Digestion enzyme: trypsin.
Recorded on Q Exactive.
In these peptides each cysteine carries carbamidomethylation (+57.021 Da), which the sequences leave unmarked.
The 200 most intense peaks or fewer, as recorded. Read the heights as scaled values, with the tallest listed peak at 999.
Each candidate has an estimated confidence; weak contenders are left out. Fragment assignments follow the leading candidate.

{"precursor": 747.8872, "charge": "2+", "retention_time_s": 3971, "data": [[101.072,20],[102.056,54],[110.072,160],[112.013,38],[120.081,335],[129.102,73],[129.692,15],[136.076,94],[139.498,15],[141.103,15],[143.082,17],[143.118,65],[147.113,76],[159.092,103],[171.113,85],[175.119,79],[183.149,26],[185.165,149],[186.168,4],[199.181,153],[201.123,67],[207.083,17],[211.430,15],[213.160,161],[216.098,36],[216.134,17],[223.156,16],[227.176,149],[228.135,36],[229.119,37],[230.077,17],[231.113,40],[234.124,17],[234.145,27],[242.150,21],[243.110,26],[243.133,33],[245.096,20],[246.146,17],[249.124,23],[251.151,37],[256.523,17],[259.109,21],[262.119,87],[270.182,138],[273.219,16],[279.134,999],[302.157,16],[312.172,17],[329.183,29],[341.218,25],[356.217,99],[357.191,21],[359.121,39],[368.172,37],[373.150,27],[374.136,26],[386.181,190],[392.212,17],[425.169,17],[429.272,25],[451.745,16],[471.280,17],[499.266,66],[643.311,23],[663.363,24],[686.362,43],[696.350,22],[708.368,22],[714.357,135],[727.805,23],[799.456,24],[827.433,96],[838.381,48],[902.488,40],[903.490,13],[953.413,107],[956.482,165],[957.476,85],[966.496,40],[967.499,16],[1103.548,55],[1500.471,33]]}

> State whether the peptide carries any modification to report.
No.

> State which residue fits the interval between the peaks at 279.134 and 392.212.
Observed difference: 113.078. Matching residue: leucine or isoleucine (L/I). Residue mass: 113.084.

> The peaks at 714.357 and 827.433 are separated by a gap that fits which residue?
The interval measures 113.076 and matches leucine or isoleucine (L/I), residue mass 113.084.

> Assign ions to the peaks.
ion	m/z
y2 +PY	279.134
y3 +L	392.212
b2 +FT	249.124
b3 +H	386.181
b4 +L	499.266
b6 +SG	643.311
b7 +A	714.357
b8 +L	827.433
b9 +E	956.482
b10 +F	1103.548
b2-H2O	231.113
b3-H2O	368.172
b7-H2O	696.350
a7	686.362
int LS	201.123
int SGA	216.098
int HL-CO	223.156
int GAL	242.150
int LE	243.133
int HL	251.151
int LSGA	329.183
imm(E)	102.056
imm(H)	110.072
imm(F)	120.081
imm(Y)	136.076

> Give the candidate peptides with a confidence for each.
FTHLSGALEFLPY
Assignment confidence: secure

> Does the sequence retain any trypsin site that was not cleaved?
The peptide contains none.

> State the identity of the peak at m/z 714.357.
You are looking at b7 at m/z 714.357, which corresponds to the first 7 residues (FTHLSGA), charge 1+.

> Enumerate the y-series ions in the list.
y2 and y3.